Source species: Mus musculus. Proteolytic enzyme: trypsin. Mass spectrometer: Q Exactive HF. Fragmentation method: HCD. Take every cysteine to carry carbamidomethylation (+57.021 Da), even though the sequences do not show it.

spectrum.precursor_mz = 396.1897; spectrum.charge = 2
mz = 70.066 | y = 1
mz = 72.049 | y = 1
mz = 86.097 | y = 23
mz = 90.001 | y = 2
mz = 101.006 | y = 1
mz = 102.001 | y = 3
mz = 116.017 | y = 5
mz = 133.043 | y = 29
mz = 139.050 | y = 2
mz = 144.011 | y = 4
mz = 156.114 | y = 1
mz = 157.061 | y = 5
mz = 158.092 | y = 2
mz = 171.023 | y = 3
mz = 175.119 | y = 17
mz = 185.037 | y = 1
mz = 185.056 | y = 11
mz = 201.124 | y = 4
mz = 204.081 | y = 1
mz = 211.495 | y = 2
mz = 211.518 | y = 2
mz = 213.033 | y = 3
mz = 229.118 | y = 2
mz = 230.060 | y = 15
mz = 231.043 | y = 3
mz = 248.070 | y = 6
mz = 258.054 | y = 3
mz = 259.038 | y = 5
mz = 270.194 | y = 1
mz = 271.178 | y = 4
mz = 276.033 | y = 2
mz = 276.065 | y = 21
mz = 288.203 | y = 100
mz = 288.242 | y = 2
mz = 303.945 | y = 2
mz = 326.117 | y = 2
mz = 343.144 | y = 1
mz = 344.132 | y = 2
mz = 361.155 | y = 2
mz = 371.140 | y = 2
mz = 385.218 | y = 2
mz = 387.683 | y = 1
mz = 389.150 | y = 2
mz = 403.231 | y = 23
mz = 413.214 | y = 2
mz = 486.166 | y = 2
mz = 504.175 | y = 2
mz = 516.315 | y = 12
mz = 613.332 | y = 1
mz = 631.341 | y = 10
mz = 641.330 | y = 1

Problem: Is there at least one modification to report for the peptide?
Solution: The answer is no.

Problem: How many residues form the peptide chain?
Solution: 7 amino acid residues.

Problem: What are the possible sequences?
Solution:
1) DAMADIR, probability 85%

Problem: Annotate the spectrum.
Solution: 175.119 y1 | 288.203 y2 | 403.231 y3 | 389.150 b4 | 504.175 b5 | 158.092 y1-17 | 270.194 y2-18 | 271.178 y2-17 | 385.218 y3-18 | 371.140 b4-18 | 486.166 b5-18 | 361.155 a4 | 201.124 internal DI-28 | 229.118 internal DI | 86.097 immonium L/I

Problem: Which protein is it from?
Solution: Coiled-coil domain-containing protein 158 (Ccdc158, Q8CDI6), residues 126 to 132.

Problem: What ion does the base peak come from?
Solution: The ion observed at m/z 288.203 is y2. It represents the last 2 residues (IR), charge 1+.

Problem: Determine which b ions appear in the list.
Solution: b4 and b5.

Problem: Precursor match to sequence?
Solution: +0.6 ppm, based on a calculated m/z of 396.1894.